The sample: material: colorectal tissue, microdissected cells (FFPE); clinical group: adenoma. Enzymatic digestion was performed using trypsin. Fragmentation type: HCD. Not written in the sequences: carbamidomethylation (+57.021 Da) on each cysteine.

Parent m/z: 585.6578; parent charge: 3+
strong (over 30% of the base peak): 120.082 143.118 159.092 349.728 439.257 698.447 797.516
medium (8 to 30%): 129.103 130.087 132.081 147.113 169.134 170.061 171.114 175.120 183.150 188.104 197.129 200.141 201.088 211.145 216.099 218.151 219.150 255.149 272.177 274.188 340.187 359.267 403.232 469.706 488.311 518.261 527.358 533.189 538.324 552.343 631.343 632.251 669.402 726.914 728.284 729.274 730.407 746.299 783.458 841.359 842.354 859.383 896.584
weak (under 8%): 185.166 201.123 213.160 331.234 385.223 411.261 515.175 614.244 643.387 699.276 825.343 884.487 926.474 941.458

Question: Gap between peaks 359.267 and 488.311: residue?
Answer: Taking the difference yields 129.044, in agreement with glutamate (E), residue mass 129.043.

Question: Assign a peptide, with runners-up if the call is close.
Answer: NTDSDVNLVVPLEVIK (prob. 0.99)

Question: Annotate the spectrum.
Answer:
129.10: y1-H2O
130.09: y1-NH3
147.11: y1
188.10: a2
216.10: b2
340.19: internal PLE
349.73: y6^2
359.27: y3
439.26: internal VPLE
488.31: y4
515.18: b5-H2O
533.19: b5
552.34: internal PLEVI
614.24: b6-H2O
632.25: b6
669.40: y12^2
698.45: y6
728.28: b7-H2O
729.27: b7-NH3
746.30: b7
797.52: y7
842.35: b8-NH3
859.38: b8
896.58: y8

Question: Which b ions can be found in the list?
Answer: b2, b5, b6, b7 and b8.